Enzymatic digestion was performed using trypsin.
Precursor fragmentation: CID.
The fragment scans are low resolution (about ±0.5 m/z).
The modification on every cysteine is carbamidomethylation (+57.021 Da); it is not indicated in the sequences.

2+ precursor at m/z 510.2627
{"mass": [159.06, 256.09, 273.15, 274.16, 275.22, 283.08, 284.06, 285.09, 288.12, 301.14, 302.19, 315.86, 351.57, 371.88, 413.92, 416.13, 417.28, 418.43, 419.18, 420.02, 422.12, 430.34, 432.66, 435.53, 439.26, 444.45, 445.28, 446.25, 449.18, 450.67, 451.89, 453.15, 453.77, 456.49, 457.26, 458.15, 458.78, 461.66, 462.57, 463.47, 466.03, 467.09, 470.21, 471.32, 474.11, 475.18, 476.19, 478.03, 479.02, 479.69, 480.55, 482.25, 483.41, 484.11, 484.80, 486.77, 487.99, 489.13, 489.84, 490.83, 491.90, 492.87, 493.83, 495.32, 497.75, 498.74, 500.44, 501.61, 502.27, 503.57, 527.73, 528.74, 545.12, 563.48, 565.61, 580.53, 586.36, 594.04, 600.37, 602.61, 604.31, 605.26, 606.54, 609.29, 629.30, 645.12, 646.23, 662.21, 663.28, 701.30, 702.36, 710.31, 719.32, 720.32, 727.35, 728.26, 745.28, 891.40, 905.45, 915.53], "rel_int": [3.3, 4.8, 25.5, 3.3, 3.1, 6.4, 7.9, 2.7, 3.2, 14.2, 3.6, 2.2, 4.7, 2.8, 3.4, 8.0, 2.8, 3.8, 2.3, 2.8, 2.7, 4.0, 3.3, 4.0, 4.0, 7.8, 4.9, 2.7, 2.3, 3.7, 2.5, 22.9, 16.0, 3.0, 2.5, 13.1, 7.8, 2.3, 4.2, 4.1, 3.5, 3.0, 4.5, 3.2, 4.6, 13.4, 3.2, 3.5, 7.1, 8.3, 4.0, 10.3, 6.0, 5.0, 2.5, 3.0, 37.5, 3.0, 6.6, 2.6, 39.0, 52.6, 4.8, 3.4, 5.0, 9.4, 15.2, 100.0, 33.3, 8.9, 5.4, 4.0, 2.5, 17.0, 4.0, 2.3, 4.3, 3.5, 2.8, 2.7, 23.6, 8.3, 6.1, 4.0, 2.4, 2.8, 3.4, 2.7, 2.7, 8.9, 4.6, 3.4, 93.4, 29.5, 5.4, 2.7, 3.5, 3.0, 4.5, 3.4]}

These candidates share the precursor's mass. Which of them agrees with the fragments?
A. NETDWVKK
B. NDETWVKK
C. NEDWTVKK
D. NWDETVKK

It is D, NWDETVKK.

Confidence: 0.99
Explained peaks: {"W immonium": 159.06, "a2": 273.15, "b2-H2O": 283.08, "b2-NH3": 284.06, "b2": 301.14, "b3": 416.13, "b3 iso1": 417.28, "y7 2+": 453.15, "y4": 475.18, "y4 iso1": 476.19, "prec-H2O 2+": 501.61, "b4": 545.12, "y5": 604.31, "y5 iso1": 605.26, "b5": 646.23, "y6-H2O": 701.30, "y6": 719.32, "y6 iso1": 720.32, "b6-H2O": 727.35, "b6": 745.28, "y7": 905.45}